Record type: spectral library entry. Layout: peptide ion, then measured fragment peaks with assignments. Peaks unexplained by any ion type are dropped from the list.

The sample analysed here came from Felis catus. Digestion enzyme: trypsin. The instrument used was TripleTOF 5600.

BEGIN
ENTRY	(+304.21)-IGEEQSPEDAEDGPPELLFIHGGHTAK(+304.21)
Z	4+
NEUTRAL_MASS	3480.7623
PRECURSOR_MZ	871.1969
1) '199.108': 11 int(PE-CO)
2) '227.103': 26 int(PE)
3) '305.209': 16 tag ion
4) '342.129': 49 int(PED)
5) '418.294': 81 b1
6) '429.159': 12 int(SPED)
7) '451.316': 19 y1
8) '475.323': 11 b2
9) '522.347': 13 y2
10) '604.351': 34 b3
11) '623.396': 11 y3
12) '733.406': 28 b4
13) '861.450': 48 b5
14) '862.495': 18 y13++
15) '874.507': 29 y6
16) '911.009': 21 y14++
17) '930.479': 33 b6-H2O
18) '948.486': 100 b6
19) '1011.567': 39 y7
20) '1174.604': 11 b8
21) '1289.588': 13 b9
22) '1384.817': 14 y10
23) '2122.112': 14 y17
END
ID confidence: near certain

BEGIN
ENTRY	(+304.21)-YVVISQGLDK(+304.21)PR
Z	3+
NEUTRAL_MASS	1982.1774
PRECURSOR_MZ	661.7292
1) '136.075': 59 imm. Y
2) '175.120': 65 y1
3) '255.144': 37 y2-NH3
4) '272.170': 37 y2
5) '468.272': 100 b1
6) '567.350': 78 b2
7) '666.401': 35 b3
8) '704.471': 30 y3
9) '1117.650': 30 y7
10) '1204.699': 44 y8
11) '1317.778': 26 y9
END
ID confidence: near certain

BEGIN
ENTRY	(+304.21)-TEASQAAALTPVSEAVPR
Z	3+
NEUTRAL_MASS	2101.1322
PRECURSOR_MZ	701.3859
1) '175.121': 12 y1
2) '197.130': 14 int(PV)
3) '272.172': 20 y2
4) '406.254': 11 b1
5) '442.272': 15 y4
6) '535.299': 27 b2
7) '606.345': 18 b3
8) '675.359': 14 b4-H2O
9) '693.361': 16 b4
10) '757.424': 17 y7
11) '803.426': 17 b5-H2O
12) '821.440': 23 b5
13) '854.479': 100 y8
14) '892.471': 46 b6
15) '955.513': 19 y9
16) '963.507': 17 b7
17) '1034.549': 27 b8
18) '1068.586': 17 y10
END
ID confidence: near certain